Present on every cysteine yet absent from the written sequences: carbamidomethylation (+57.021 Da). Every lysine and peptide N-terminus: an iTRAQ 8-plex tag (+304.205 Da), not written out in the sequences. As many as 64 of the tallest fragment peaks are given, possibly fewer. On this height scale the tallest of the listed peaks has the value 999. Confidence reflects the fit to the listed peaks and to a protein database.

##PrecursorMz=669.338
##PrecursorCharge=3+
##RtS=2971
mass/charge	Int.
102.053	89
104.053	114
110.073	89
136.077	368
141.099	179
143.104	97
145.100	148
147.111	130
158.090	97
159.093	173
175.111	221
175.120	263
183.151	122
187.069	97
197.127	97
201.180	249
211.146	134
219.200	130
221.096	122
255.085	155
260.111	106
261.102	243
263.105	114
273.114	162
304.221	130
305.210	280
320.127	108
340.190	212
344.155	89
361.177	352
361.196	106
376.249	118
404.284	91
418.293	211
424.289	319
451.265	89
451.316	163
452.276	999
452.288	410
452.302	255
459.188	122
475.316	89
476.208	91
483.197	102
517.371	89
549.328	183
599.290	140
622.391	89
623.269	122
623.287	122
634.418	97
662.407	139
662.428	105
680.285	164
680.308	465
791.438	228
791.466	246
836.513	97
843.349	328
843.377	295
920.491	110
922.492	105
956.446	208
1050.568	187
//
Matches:
- FPLEMQIYGFDADR (99%)
Modifications: only the fixed ones | Molecular formula: C85[13C]7H136N21[15N]O26S | Theoretical neutral mass: 2004.9922 Da | Protein match: protein-tyrosine-phosphatase (PTPRZ1, A0ABI7W2L8)
Fragment annotation: 104.053 (imm. M), 136.077 (imm. Y), 158.090 (y1-17), 175.120 (y1), 187.069 (int. DA), 305.210 (whole tag), 344.155 (y3-17), 361.177 (y3), 424.289 (a1), 452.276 (b1), 459.188 (y4-17), 476.208 (y4), 549.328 (b2), 623.287 (y5), 634.418 (a3), 662.428 (b3), 680.308 (y6), 791.466 (b4), 843.349 (y7), 922.492 (b5), 956.446 (y8), 1050.568 (b6)

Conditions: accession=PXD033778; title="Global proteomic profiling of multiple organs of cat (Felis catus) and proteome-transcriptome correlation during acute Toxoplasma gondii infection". Derived from Felis catus. The sample: time: 7 days post-infection. The proteins had been digested by trypsin. Instrument for these spectra: TripleTOF 5600.